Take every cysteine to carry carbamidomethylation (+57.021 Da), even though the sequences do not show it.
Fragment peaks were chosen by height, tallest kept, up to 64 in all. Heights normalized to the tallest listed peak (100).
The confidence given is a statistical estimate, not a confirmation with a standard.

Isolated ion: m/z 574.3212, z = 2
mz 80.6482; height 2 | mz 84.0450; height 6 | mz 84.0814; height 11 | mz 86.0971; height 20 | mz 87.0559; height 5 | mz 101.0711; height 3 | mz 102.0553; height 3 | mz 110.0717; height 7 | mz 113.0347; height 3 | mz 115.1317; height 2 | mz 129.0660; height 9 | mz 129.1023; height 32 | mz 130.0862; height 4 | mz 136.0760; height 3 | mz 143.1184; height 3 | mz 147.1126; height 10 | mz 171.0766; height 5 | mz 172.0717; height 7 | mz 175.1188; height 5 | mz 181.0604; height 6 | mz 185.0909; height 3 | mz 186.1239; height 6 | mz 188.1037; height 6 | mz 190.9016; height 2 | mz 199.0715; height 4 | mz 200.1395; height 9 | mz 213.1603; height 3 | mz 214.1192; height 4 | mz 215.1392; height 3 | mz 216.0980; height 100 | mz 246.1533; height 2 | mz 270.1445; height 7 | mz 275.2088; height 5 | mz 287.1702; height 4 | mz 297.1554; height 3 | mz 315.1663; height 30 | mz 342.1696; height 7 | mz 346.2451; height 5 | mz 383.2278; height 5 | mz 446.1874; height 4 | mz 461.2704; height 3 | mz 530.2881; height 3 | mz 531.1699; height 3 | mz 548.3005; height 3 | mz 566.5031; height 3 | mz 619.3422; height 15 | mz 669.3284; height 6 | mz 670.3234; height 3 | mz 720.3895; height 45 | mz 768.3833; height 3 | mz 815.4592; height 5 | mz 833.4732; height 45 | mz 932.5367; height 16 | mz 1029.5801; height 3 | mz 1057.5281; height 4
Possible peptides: {"TNVLTASDAKK": "99%"}
PTMs: none | Formula: C48H86N14O18 | Theoretical neutral mass: 1146.6245 Da | Mass error: +3.0 ppm | Explained intensity: 77% | Bonds covered: 9 of 10 | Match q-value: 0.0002 | Source protein: Bacterial pre-peptidase domain protein (ANACAC_00641, B0MAR5) | Position in protein: 327-337 | Measured neutral mass: 1146.628 Da | Order not shown by the fragments: T1-N2
Marked peaks: 147.1126 -> y1, 275.2088 -> y2, 346.2451 -> y3, 461.2704 -> y4, 548.3005 -> y5, 619.3422 -> y6, 720.3895 -> y7, 833.4732 -> y8, 932.5367 -> y9, 216.0980 -> b2, 315.1663 -> b3, 129.1023 -> y1-H2O, 130.0862 -> y1-NH3, 530.2881 -> y5-H2O, 815.4592 -> y8-H2O, 199.0715 -> b2-NH3, 297.1554 -> b3-H2O, 188.1037 -> a2, 287.1702 -> a3, 186.1239 -> internal NV-CO, 200.1395 -> internal AK, 213.1603 -> internal VL, 214.1192 -> internal NV, 215.1392 -> internal LT, 84.0814 -> imm K-NH3, 86.0971 -> imm L/I, 87.0559 -> imm N

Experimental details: The study covers Anaerostipes caccae and Pseudoramibacter alactolyticus. The sample: material: cells; time: mid-exponential phase. Proteins were subjected to digestion with trypsin. Run on Q Exactive, fragmented with HCD.